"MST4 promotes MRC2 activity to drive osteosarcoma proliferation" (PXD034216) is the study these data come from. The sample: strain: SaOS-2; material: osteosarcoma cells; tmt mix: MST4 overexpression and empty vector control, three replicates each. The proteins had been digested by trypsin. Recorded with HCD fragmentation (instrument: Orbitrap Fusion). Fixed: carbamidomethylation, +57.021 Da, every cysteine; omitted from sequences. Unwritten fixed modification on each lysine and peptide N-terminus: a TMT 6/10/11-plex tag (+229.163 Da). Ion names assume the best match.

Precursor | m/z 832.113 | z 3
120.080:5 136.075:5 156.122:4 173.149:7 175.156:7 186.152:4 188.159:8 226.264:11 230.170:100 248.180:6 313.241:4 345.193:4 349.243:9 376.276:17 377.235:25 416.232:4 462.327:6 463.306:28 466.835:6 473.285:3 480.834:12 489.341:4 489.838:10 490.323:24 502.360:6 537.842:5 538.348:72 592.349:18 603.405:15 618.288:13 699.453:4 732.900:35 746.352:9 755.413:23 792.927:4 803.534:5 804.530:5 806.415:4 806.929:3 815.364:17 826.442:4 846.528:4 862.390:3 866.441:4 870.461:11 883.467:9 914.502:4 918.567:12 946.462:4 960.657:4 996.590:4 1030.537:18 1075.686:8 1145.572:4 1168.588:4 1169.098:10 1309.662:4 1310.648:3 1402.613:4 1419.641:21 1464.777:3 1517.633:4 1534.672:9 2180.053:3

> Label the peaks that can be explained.
cleaved tag (230.170), b5^2+ (538.348), b8^2+ (732.900), y2 (463.306), b1 (377.235), b2 (490.323), y4 (755.413), y9 (1419.641), y3 (592.349), y6 (1030.537), y1 (376.276), b3 (603.405), b4^2+ (480.834), b10^2+ (870.461), y10 (1534.672), a1 (349.243), y5 (883.467), b5 (1075.686), a2 (462.327), Imm-F (120.080), Imm-Y (136.075), int(LIKN[+0.9840]) (699.453), y7 (1145.572), b4 (960.657), y9-NH3 (1402.613), precursor-NH3^3+ (826.442), y5-NH3 (866.441), y11^2+ (946.462), y10-NH3 (1517.633), b8 (1464.777)

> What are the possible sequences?
1. FLIKN[+0.9840]CNDFQYESK [very strong, 99%]

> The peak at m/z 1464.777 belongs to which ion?
m/z 1464.777 is labelled b8, which refers to the first 8 residues (FLIKNCND), charge 1+.

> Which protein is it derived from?
14-3-3 protein eta (YWHAH, Q04917), residues 107 to 120.